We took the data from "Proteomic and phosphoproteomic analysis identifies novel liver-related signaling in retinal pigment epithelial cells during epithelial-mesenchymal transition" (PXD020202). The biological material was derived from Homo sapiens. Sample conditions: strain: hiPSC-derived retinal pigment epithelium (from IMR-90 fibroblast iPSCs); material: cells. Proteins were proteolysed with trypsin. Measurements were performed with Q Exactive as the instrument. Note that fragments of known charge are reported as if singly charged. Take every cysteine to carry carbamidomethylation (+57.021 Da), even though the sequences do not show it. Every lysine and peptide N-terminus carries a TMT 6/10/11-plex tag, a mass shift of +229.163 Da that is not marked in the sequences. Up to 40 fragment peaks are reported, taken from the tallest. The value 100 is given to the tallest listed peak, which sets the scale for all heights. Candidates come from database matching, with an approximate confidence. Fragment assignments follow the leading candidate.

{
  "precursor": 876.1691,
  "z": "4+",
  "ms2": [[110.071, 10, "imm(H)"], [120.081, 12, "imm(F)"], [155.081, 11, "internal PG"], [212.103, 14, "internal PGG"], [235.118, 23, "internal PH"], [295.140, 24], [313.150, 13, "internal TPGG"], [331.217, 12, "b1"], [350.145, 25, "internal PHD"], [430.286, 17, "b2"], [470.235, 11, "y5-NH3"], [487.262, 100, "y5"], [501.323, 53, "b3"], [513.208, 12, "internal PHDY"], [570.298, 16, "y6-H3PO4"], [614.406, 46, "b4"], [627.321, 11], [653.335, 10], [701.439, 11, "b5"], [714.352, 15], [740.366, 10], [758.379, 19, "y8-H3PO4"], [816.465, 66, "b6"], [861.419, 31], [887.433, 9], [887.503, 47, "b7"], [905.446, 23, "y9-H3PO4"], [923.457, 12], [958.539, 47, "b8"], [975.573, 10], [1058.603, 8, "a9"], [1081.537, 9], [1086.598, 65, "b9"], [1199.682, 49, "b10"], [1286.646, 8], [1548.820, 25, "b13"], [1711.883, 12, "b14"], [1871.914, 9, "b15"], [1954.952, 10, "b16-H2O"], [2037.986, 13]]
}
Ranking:
1. TVAISDAAQLPHDYCTTPGGTLFSTT(ph)PGGTR (confidence 95%)
PTMs: phosphorylation on T26; Molecular formula: C145[13C]4H235N39[15N]O53PS; Theoretical neutral mass: 3500.6486 Da; Precursor mass error: -0.4 ppm; Share of listed intensity explained: 83%; Backbone bonds with an ion: 14 of 30; Protein match: Eukaryotic translation initiation factor 4E-binding protein 2 (EIF4EBP2, Q13542); Protein positions: 21-51; Residues whose order the peaks leave open: P11-D13, T16-T26, P27-R31